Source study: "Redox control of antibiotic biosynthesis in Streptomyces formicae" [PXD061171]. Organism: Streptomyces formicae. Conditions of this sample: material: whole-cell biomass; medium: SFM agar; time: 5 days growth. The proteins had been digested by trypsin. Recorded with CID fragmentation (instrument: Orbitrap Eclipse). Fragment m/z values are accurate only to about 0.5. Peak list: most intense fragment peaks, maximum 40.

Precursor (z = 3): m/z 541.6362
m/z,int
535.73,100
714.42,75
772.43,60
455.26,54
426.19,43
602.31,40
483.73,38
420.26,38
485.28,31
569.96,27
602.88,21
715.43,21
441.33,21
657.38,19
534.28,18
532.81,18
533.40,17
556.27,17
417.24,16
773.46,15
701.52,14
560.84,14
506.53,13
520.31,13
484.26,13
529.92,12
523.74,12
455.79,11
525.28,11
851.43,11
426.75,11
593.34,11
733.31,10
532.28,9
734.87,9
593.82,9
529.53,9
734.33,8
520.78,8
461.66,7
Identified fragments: {"y5": 485.28, "y6": 556.27, "y7": 657.38, "y8": 714.42, "y9": 851.43, "y9(2+)": 426.19, "y10(2+)": 461.66, "b1": 420.26, "b2": 533.40, "b4": 701.52, "b5": 772.43, "b6(2+)": 455.26, "b7(2+)": 483.73, "b8(2+)": 534.28, "b9(2+)": 569.96, "b9-H2O(2+)": 560.84, "y13(2+) or a3": 602.31, "precursor-H2O(3+)": 535.73, "y8 M+1": 715.43, "b5 M+1": 773.46}
Likeliest peptide: [+304.2071]-DLPAAHGTAPAAAR [secure, 99%]
Mods: a TMTpro tag on the N-terminus | Precursor mass error: +0.4 ppm | Matched intensity: 73% | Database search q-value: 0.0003 | Organism: Streptomyces formicae | Neutral mass: 1621.887 Da | Order not fixed by the main ion series: P3-A4, P10-R14